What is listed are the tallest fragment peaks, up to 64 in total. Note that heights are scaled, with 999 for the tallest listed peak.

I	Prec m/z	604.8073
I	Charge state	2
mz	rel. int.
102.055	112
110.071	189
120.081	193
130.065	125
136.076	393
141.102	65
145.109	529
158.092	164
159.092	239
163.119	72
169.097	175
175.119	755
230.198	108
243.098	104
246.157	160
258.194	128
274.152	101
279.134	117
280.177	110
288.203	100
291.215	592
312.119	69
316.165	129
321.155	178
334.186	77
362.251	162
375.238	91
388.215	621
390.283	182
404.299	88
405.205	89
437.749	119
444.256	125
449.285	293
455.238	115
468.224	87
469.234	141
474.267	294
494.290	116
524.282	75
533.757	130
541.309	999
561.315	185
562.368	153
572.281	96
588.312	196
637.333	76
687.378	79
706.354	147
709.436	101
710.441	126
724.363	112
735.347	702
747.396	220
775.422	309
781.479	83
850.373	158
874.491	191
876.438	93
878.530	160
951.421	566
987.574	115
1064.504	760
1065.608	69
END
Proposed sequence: [iTRAQ4plex]-LTDYSFYR, 0.99
Theoretical neutral mass: 1207.5995 Da; Share of listed intensity explained: 35%; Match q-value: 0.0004; Protein: Izumo sperm-egg fusion protein 1 (Izumo1, Q9D9J7); Residues: 193-200; Organism: Mus musculus; Measured neutral mass: 1207.600 Da; Peptide ends: one end was not made by the enzyme; Order taken from the database: F6-Y7
Assignments: 175.119: y1 | 735.347: y5 | 951.421: y7 | 145.109: cleaved tag | 136.076: imm Y | 474.267: b3 | 120.081: imm F | 321.155: y2-NH3 | 158.092: y1-NH3 | 850.373: y6 | 706.354: b5-H2O | 258.194: b1 | 724.363: b5 | 230.198: a1 | 572.281: y4 | 468.224: y3-NH3 | 637.333: b4

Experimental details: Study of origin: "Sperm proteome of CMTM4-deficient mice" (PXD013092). In terms of species, the sample is from Mus musculus. Experimental condition: material: sperm; itraq mix: Cmtm4 knockout and wild type. Cleaved with trypsin. MS instrument: Q Exactive.